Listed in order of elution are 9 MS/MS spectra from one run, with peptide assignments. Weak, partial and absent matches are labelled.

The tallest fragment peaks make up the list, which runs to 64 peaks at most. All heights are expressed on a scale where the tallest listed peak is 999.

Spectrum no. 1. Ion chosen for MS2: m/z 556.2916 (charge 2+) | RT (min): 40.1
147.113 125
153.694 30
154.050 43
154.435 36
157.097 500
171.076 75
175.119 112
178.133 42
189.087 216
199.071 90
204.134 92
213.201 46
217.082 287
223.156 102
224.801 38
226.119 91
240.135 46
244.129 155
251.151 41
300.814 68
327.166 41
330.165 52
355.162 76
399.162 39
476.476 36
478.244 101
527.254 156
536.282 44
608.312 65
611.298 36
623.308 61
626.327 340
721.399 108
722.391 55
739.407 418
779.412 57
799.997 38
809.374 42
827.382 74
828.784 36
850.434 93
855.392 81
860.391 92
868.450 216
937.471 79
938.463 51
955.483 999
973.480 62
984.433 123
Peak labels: 955.48: y8, 157.10: b2, 739.41: y6, 626.33: y5, 217.08: int(SE), 868.45: y7, 189.09: int(SE-CO), 527.25: y4, 244.13: b3, 147.11: y1, 721.40: y6-H2O, 478.24: y8²⁺, 850.43: y7-H2O, 204.13: y2, 226.12: b3-H2O, 199.07: int(SE-H2O), 937.47: y8-H2O, 355.16: b4-H2O, 608.31: y5-H2O, 330.17: int(SEI), 938.46: y8-NH3, 536.28: int(EIVH[+57.0215])
Interpretation: GVSEIVH[+57.0215]EGK
ID confidence: 0.70
Not ruled out: GVSEIVHE[+57.0215]GK (prob. 0.05)
Too few site-determining ions to place the modification firmly.

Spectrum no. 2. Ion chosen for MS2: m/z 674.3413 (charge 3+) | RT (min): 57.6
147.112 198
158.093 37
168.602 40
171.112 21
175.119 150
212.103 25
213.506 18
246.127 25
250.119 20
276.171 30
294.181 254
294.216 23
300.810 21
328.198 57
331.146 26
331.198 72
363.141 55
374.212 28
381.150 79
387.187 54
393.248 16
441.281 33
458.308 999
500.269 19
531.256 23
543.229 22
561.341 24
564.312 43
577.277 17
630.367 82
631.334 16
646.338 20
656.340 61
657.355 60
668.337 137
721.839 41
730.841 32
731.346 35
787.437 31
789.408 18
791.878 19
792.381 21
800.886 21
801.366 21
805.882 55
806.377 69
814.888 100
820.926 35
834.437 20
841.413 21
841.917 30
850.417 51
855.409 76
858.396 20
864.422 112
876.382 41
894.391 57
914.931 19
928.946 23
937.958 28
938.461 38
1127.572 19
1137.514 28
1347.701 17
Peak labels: 294.18: y2, 147.11: y1, 668.34: precursor-H2O³⁺, 864.42: b16²⁺, 814.89: b15²⁺, 381.15: b3, 855.41: b16-H2O²⁺, 806.38: b15-NH3²⁺, 894.39: b8, 363.14: b3-H2O, 805.88: b15-H2O²⁺, 564.31: y10²⁺, 721.84: b13-H2O²⁺, 876.38: b8-H2O, 938.46: b17²⁺ 13C, 731.35: b13²⁺ 13C, 820.93: y15²⁺, 730.84: b13²⁺, 787.44: y7, 276.17: y2-H2O, 937.96: b17²⁺, 561.34: y5, 928.95: b17-H2O²⁺, 577.28: b5, 393.25: y3
Interpretation: EGH[+57.0215]PVTSEPSRPEPAVFK
ID confidence: 0.30
Not ruled out: [+57.0215]-EGHPVTSEPSRPEPAVFK (prob. 0.05)
Too few site-determining ions to place the modification firmly.

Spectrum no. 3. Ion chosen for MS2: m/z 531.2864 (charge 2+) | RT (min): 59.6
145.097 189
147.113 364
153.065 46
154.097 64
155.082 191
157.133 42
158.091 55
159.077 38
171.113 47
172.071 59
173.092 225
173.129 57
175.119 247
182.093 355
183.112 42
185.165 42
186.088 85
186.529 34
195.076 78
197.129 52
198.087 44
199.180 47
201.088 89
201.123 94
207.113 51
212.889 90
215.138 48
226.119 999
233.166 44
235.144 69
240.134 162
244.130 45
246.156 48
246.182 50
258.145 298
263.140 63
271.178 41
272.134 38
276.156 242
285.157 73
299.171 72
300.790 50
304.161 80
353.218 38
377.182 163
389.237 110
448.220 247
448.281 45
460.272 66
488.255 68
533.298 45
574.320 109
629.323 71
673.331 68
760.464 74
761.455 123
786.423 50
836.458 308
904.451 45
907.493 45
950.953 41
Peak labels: 226.12: b3, 147.11: y1, 836.46: y7, 258.15: y2-H2O, 448.22: int(AYVN), 276.16: y2, 155.08: b2, 377.18: int(YVN), 389.24: y3, 574.32: y5, 186.09: int(NA), 285.16: int(VNA), 299.17: int(NAI), 235.14: int(YV-CO), 673.33: b7, 488.26: b5, 460.27: y4, 263.14: int(YV), 158.09: int(NA-CO), 786.42: b8, 907.49: y8
Interpretation: T[-18.0106]AAYVNAIEK
ID confidence: 0.85
Theoretical neutral mass: 1060.5553 Da
Bonds covered: 7 of 9

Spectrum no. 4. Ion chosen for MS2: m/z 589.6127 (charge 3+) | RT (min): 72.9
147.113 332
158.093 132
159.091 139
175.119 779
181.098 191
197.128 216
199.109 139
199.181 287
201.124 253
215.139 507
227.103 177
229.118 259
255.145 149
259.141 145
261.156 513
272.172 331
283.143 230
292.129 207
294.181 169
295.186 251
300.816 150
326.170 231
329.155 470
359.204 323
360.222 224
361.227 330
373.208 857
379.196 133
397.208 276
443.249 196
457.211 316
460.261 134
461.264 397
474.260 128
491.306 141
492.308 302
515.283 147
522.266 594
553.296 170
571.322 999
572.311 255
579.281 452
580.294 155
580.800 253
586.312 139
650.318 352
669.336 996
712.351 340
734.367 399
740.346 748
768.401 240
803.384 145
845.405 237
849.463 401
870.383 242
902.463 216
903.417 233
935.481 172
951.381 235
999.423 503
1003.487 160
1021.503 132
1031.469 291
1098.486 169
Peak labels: 669.34: y5, 175.12: y1, 522.27: y4, 999.42: b8, 272.17: y2, 359.20: y3, 870.38: b7, 768.40: y6, 326.17: y5-H2O²⁺, 1098.49: b9, 255.15: y2-NH3, 158.09: y1-NH3
Interpretation: K[+57.0215]PEEVDDEVFYSPR
ID confidence: 0.45
Not ruled out: [+57.0215]-KPEEVDDEVFYSPR (prob. 0.05); KPEE[+57.0215]VDDEVFYSPR (prob. 0.05); KPE[+57.0215]EVDDEVFYSPR (prob. 0.05)
Too few site-determining ions to place the modification firmly.

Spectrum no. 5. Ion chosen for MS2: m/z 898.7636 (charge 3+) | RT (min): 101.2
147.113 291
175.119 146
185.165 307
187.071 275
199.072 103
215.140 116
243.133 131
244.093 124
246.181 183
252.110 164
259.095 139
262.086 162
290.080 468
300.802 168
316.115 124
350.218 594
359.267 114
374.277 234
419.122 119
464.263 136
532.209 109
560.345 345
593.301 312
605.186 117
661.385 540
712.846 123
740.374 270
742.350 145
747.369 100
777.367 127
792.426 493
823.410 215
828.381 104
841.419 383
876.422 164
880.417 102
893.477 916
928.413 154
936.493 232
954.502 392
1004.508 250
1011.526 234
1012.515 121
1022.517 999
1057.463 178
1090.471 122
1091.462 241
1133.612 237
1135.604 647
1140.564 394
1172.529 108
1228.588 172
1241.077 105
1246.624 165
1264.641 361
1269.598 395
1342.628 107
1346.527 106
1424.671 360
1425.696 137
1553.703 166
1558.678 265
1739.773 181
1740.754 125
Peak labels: 1022.52: y9, 893.48: y8, 1135.60: y10, 350.22: b3, 661.39: y6, 792.43: y7, 290.08: int(EC[+57.0215]), 1269.60: b11, 1140.56: b10, 954.50: b8, 841.42: b7, 1264.64: y11, 1424.67: y12, 560.35: y5, 593.30: b5, 185.17: a2, 147.11: y1, 187.07: int(GE), 740.37: b6, 1558.68: b13, 1004.51: y9-H2O, 1011.53: b9, 374.28: y3, 936.49: b8-H2O, 823.41: b7-H2O, 246.18: y2, 1739.77: y15, 1553.70: y13, 1246.62: y11-H2O, 252.11: int(HN), 262.09: int(EC[+57.0215]-CO), 464.26: b4, 243.13: int(EL), 777.37: y13²⁺, 244.09: int(NE), 316.12: int(GEE), 712.85: y12²⁺, 419.12: int(EEC[+57.0215]), 215.14: int(TL), 532.21: int(EC[+57.0215]EL), 1172.53: y20²⁺, 1241.08: y21²⁺
Interpretation: VIHNEFTLGEEC[+57.0215]ELETMTGEKVK picked at isotope +1
ID confidence: 0.99
Theoretical neutral mass: 2692.2724 Da
Bonds covered: 20 of 22
Source protein: Fatty acid-binding protein, liver (Fabp1, P02692)
Taxon: Rattus norvegicus

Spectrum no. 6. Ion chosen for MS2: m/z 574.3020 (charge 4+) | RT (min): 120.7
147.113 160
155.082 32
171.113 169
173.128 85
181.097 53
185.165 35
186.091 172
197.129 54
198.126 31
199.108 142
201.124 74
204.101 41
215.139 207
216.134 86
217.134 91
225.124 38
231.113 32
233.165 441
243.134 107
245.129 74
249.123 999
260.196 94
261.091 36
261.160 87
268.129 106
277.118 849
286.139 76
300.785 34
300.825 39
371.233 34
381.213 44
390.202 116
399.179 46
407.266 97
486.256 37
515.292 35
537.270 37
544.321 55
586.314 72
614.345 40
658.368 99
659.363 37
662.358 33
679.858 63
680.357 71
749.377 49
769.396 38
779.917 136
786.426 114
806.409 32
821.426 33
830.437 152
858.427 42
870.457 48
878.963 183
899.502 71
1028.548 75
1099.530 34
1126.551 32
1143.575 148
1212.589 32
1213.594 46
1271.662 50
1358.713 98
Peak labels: 249.12: a2, 277.12: b2, 233.17: int(IF-CO), 215.14: int(EI-CO), 878.96: y15²⁺, 171.11: int(PT-CO), 147.11: y1, 830.44: y14²⁺, 1143.58: y9, 199.11: int(PT), 779.92: y13²⁺, 390.20: b3, 786.43: y6, 243.13: int(EI), 268.13: int(PTS-H2O), 658.37: y5, 1358.71: y11, 407.27: y3, 260.20: y2, 217.13: int(FP-CO), 261.16: int(IF), 216.13: int(SK), 173.13: int(SI-CO), 286.14: int(PTS), 1028.55: y8, 201.12: int(SI), 245.13: int(FP), 586.31: y15³⁺, 680.36: y11²⁺ 13C, 899.50: y7, 679.86: y11²⁺, 544.32: y4, 181.10: int(PT-H2O), 1271.66: y10, 870.46: y15-NH3²⁺, 399.18: int(NHF), 225.12: int(EI-H2O), 769.40: y6-NH3, 486.26: int(KDEL), 537.27: b4, 821.43: y14-H2O²⁺, 1126.55: y9-NH3
Interpretation: FEIFPTSISKDELQNHFIK picked at isotope +1
ID confidence: 0.99
Theoretical neutral mass: 2292.1790 Da
Bonds covered: 16 of 18
Source protein: UDP-glucuronosyltransferase (LOC134478834, A0ABK0L4Q8)
Taxon: Rattus norvegicus

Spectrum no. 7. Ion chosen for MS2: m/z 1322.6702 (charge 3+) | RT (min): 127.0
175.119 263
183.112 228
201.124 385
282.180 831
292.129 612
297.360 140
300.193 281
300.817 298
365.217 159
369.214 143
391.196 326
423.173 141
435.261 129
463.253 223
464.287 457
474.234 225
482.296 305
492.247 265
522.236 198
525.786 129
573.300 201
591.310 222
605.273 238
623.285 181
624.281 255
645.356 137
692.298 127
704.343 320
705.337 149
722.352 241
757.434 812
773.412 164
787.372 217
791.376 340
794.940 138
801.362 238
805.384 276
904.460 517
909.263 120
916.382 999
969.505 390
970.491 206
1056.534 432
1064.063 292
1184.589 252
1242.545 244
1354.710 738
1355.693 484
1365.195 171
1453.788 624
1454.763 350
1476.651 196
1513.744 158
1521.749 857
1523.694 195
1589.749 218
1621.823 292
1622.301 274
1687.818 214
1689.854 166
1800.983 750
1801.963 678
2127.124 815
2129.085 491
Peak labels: 1521.75: y29²⁺, 282.18: b3-H2O, 2127.12: y20, 757.43: y7, 1800.98: y17, 1354.71: y13, 1453.79: y14, 292.13: int(YQ), 904.46: b8-H2O, 1056.53: y10, 969.51: y9, 201.12: b2, 791.38: b7-H2O, 391.20: int(VYQ), 704.34: b6-H2O, 1064.06: y20²⁺, 1621.82: y31²⁺, 300.19: b3, 492.25: int(TVYQ), 175.12: y1, 1184.59: y11, 722.35: b6, 183.11: b2-H2O, 463.25: b4, 591.31: b5, 573.30: b5-H2O, 522.24: int(VYQM), 1365.20: y26²⁺, 705.34: b6-NH3, 435.26: a4
Interpretation: VTVYQMSLPSESTGIEDPTQPHIVGIQSPDQQAALAR picked at isotope +2
ID confidence: 0.90
Theoretical neutral mass: 3962.9684 Da
Bonds covered: 16 of 36
Source protein: Evolutionarily conserved signaling intermediate in Toll pathway, mitochondrial (Ecsit, Q5XIC2)
Taxon: Rattus norvegicus

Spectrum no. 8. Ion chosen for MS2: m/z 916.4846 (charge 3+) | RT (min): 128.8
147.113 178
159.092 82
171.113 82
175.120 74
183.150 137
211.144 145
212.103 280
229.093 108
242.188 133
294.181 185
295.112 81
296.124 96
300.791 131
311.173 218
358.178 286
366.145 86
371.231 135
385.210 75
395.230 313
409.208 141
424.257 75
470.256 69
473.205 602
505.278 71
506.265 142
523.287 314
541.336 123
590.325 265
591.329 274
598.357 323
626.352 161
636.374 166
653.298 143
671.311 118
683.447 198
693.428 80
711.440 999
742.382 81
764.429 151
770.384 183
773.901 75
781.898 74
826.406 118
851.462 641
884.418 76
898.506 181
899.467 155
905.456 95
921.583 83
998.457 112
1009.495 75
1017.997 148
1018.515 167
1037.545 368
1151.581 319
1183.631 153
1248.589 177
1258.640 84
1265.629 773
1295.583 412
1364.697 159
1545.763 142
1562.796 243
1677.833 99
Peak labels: 711.44: b7, 1265.63: y10, 851.46: y7, 473.21: int(PLM[+15.9949]D), 1037.55: y8, 598.36: b6, 1151.58: y9, 523.29: y4, 395.23: y3, 358.18: int(PLM[+15.9949]), 1562.80: y13, 683.45: a7, 294.18: y2, 147.11: y1, 1248.59: y10-NH3, 636.37: y5, 1364.70: y11, 1183.63: b11, 764.43: y6, 1018.00: y17²⁺, 211.14: int(IP), 1545.76: y13-NH3, 506.27: y4-NH3, 183.15: int(IP-CO), 371.23: b3, 242.19: b2, 541.34: b5, 671.31: int(PLM[+15.9949]DPT), 229.09: int(NN), 1677.83: y14, 921.58: b9, 171.11: int(VA), 159.09: imm W, 693.43: b7-H2O, 1009.50: y17-NH3²⁺, 781.90: y13²⁺, 505.28: y4-H2O
Interpretation: LKEVAGIPLM[+15.9949]DPTVNNWSQIQTFK picked at isotope +2
ID confidence: 0.99
Theoretical neutral mass: 2744.4207 Da
Bonds covered: 19 of 23

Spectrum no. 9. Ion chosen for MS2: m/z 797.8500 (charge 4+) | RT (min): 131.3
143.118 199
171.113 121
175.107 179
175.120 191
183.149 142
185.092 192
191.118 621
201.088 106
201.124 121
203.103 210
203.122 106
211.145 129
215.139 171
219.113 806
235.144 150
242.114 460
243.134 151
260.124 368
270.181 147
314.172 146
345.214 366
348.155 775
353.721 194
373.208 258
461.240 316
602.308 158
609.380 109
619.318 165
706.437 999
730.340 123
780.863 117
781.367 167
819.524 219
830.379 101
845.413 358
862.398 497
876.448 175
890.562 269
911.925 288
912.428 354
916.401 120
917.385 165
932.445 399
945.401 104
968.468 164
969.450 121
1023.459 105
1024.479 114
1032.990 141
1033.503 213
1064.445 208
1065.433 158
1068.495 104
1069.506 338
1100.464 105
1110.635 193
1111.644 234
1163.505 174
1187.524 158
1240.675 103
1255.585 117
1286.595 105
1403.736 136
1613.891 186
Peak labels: 1064.45: b9, 1163.51: b10, 917.39: b8, 1187.52: y10, 1065.43: b19²⁺, 1286.60: y11, 945.40: y8, 830.38: y7
Interpretation: GEGHPFEYFVYGAAC[+57.0215]SEVEIDC[+57.0215]LTGDHK picked at isotope +1
ID confidence: 0.90
Theoretical neutral mass: 3186.3699 Da
Bonds covered: 8 of 27
Source protein: Aldehyde oxidase 1 (Aox1, Q9Z0U5)
Taxon: Rattus norvegicus

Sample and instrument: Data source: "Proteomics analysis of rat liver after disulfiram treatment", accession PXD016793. Material from Rattus norvegicus was analysed. Sample conditions: strain: Sprague-Dawley; material: liver; treatment: none (standard diet alone); dose: 0 mg/kg body weight; medium: standard diet; time: 12 weeks. The proteins underwent trypsin digestion. Note that the data were acquired on Q Exactive with HCD fragmentation.